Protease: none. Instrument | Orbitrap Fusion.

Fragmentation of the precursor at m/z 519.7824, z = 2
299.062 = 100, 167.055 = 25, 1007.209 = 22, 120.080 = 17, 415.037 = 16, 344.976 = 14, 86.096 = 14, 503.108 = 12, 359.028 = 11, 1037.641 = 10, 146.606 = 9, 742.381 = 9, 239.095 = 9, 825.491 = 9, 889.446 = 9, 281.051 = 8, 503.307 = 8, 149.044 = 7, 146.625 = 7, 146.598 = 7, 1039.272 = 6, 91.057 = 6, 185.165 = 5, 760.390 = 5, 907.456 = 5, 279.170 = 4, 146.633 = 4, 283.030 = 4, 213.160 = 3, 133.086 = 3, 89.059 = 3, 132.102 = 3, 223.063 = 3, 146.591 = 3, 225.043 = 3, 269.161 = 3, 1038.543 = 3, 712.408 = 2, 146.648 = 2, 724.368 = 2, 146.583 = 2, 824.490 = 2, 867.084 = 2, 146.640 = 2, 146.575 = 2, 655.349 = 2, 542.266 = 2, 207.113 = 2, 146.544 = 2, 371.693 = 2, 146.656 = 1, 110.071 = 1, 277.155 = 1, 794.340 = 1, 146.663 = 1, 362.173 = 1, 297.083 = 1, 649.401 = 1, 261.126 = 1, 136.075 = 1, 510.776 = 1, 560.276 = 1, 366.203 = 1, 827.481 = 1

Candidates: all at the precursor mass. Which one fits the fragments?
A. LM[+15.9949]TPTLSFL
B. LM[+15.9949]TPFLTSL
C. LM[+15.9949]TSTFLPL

A, sequence LM[+15.9949]TPTLSFL. Totals of matched b and y ions: 8 for A, 4 for B and 4 for C.

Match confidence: 99%
Fragment annotation: 132.102 is y1+ +L, 279.170 is y2+ +F, 366.203 is y3+ +S, 261.126 is b2+ +LM[+15.9949], 362.173 is b3+ +T, 560.276 is b5+ +PT, 760.390 is b7+ +LS, 907.456 is b8+ +F, 542.266 is b5-H2O+, 655.349 is b6-H2O+, 742.381 is b7-H2O+, 889.446 is b8-H2O+, 510.776 is prec-H2O++, 86.096 is Imm-L/I, 120.080 is Imm-F